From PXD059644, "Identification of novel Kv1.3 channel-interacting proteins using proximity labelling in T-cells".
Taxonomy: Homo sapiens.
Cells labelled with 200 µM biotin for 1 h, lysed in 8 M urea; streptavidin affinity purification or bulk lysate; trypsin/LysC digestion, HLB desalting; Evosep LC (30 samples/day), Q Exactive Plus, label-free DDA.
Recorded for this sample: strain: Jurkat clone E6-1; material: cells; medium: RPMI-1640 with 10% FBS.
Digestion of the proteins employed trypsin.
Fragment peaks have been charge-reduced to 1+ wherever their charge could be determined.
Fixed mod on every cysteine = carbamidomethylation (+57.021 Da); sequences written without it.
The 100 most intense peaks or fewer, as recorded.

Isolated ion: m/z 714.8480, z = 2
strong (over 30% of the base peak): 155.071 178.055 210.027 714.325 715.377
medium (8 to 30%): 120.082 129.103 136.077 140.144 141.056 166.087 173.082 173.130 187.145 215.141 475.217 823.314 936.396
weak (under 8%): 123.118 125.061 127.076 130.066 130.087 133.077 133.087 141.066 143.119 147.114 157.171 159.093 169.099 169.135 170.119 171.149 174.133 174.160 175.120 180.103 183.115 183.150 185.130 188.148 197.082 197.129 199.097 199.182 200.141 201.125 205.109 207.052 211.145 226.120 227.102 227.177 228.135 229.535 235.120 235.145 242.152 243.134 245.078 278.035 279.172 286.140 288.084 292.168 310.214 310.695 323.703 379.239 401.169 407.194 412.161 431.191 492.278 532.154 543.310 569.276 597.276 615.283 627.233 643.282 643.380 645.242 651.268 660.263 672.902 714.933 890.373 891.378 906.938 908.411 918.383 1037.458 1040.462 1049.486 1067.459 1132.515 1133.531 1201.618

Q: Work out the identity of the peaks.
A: [(120.082, "Imm-F"), (136.077, "Imm-Y"), (166.087, "y(1)"), (279.172, "y(2)"), (292.168, "b(2)"), (407.194, "b(3)"), (412.161, "b(7)^2"), (651.268, "b(5)"), (823.314, "b(7)"), (908.411, "a(8)"), (918.383, "b(8)-18"), (936.396, "b(8)"), (1049.486, "b(9)"), (1132.515, "b(10)-18")]

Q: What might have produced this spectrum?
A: YKDEDGDLITIF
Confidence in the match: 99%
Close rivals: none in contention

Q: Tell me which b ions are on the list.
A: b2, b3, b5, b7, b8 and b9.

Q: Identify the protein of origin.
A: Protein TFG (TFG, Q92734), residues 58 to 69.

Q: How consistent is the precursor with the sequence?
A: Taking 714.8483 as the calculated m/z, the error equals -0.4 ppm.